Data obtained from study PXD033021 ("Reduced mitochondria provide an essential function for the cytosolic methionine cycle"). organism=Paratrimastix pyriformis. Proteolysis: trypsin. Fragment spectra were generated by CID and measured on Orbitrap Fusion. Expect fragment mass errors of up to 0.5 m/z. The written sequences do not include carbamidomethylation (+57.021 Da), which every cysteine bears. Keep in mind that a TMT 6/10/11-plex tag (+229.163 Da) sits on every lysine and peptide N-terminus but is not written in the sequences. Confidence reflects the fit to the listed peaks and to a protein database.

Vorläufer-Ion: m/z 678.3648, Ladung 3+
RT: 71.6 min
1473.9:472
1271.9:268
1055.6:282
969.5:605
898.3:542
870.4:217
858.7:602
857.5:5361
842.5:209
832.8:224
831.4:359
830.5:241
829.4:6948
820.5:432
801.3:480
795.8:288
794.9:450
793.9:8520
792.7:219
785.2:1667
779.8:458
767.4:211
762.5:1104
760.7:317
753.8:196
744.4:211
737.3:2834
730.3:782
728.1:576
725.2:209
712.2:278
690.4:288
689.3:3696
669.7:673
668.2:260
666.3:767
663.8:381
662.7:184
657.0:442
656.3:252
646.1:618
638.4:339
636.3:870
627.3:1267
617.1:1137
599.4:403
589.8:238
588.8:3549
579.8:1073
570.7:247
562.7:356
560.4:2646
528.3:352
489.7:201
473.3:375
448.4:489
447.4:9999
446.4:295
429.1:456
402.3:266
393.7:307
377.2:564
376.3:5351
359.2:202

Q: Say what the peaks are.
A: y1 +K = 376.3 | y2 +A = 447.4 | y5 +SDI = 762.5 | y6++ +E = 446.4 | y9++ +PTS = 588.8 | y12 +EPA = 1473.9 | b2 +AT = 402.3 | b3 +A = 473.3 | b5 +SE = 689.3 | b7 +PA = 857.5 | b9 +PT = 1055.6 | b9++ = 528.3 | b11++ +SE = 636.3 | b14++ +SDI = 793.9 | b15++ +A = 829.4 | y5-H2O = 744.4 | y9-H2O++ = 579.8 | b11-H2O++ = 627.3 | b14-H2O++ = 785.2 | y3 or b4 = 560.4 | b13++ or y12++ = 737.3 | y1 isotope = 377.2 | y2 isotope = 448.4 | b5 isotope = 690.4 | b7 isotope = 858.7

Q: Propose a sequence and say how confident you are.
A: ATASEPAPTSESDIAK
Est. probability: 0.99

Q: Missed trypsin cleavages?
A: No, none.

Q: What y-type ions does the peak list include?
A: y1, y2, y5, y6, y9 and y12.

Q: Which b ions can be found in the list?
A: b2, b3, b5, b7, b9, b11, b14 and b15.

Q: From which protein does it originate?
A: Dolichyl-diphosphooligosaccharide--protein glycosyltransferase subunit 1 (PAPYR_1777, A0ABQ8UTC9), residues 601 to 616.